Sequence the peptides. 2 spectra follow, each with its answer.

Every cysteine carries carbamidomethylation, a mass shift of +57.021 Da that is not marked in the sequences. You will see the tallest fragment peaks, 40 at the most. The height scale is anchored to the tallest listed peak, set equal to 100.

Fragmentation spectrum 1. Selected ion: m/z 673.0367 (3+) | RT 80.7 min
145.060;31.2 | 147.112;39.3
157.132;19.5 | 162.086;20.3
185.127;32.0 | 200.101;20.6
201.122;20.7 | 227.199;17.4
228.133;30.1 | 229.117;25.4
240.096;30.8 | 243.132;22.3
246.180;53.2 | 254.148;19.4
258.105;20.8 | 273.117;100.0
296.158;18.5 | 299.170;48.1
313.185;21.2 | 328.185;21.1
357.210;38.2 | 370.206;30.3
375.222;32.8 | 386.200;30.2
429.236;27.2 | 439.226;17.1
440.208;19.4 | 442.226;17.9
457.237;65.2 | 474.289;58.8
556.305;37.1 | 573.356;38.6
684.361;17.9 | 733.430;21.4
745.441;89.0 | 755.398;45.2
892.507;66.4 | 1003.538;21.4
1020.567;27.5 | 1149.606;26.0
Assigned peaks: 147.112: y1 +K | 246.180: y2 +V | 375.222: y3 +E | 474.289: y4 +V | 573.356: y5 +V | 745.441: y7 +AT | 892.507: y8 +F | 1020.567: y9 +Q | 1149.606: y10 +E | 145.060: b2 +SG | 273.117: b3 +Q | 386.200: b4 +L | 457.237: b5 +A | 556.305: b6 +V | 684.361: b7 +Q | 755.398: b8 +A | 357.210: y3-H2O | 1003.538: y9-NH3 | 439.226: b5-H2O | 440.208: b5-NH3 | 157.132: internal LA-CO | 185.127: internal LA | 200.101: internal QA | 201.122: internal TV | 228.133: internal VQ | 229.117: internal VE | 240.096: internal EQ-H2O | 243.132: internal LE | 258.105: internal EQ | 299.170: internal GQL | 313.185: internal QLA | 328.185: internal VVE | 370.206: internal GQLA | 442.226: internal QALE
Best candidate: SGQLAVQALEQFATVVEVK (0.99)
Theoretical neutral mass: 2016.0892 Da
Species: Sus scrofa
Neutral mass: 2016.088 Da

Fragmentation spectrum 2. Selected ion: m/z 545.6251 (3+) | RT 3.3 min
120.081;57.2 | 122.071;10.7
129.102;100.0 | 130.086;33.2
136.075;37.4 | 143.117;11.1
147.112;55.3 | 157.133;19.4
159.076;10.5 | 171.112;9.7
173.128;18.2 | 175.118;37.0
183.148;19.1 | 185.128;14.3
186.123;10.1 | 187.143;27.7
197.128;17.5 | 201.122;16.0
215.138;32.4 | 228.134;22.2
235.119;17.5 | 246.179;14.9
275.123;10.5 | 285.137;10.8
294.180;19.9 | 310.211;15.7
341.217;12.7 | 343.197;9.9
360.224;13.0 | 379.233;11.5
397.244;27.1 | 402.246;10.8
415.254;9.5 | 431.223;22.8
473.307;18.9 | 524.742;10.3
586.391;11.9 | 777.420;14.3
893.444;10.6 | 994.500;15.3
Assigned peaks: 147.112: y1 +K | 294.180: y2 +F | 893.444: y7 | 994.500: y8 +T | 431.223: b5 | 129.102: y1-H2O | 130.086: y1-NH3 | 120.081: Imm-F | 136.075: Imm-Y
Best candidate: KTGGSPITGYHIEFK (0.90)
Theoretical neutral mass: 1633.8464 Da
Neutral mass: 1633.853 Da

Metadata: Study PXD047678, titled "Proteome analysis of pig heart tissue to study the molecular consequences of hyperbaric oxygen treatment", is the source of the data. Derived from Sus scrofa domesticus. Sample details: material: heart tissue (left ventricle); treatment: control (normobaric ventilation); extract: Triton X-100 soluble supernatant. Proteolysis was carried out with trypsin. MS/MS on Q Exactive, fragmentation by HCD.